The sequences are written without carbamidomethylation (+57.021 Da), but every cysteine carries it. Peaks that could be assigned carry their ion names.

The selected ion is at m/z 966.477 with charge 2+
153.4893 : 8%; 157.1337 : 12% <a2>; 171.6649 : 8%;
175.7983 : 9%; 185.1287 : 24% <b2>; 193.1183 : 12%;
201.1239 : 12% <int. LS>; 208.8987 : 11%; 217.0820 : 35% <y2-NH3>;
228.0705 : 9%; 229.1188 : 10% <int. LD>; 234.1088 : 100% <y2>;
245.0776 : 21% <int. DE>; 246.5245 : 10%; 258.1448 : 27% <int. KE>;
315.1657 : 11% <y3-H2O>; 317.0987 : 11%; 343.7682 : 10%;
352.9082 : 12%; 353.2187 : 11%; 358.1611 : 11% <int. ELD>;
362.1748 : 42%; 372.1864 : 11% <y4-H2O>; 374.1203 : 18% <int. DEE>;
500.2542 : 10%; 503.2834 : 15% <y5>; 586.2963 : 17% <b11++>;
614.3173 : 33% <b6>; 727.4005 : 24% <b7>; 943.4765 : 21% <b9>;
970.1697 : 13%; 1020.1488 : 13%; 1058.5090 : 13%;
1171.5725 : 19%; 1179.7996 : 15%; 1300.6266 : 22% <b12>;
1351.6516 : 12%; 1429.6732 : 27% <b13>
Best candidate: IADGKELSELDEEIGVTN (good, 90%)
Chemical formula: C81H134N20O34
Monoisotopic mass: 1930.9371 Da
Matched intensity: 65%
Cleavages seen: 8 of 17
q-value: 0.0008
Precursor neutral mass: 1930.939 Da
Peptide ends: one end was not made by the enzyme
Order not shown by the fragments: I1-A2, D3-E6, S8-E9, L10-D11, I14-V16, T17-N18

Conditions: Organism: Caenorhabditis elegans. The sample: strain: syp-4::ha(ie29); gfp::cosa-1(meIs8); genotype: HA-tagged SYP-4, GFP-tagged COSA-1; material: meiotic nuclei from germline; time: young adult (48 hours after L1); medium: peptone-enriched nematode growth medium with E. coli OP50; treatment: bait: anti-HA antibody (SYP-4::HA); extract: anti-HA immunoprecipitation, in-gel digestion. Proteins were proteolysed with chymotrypsin.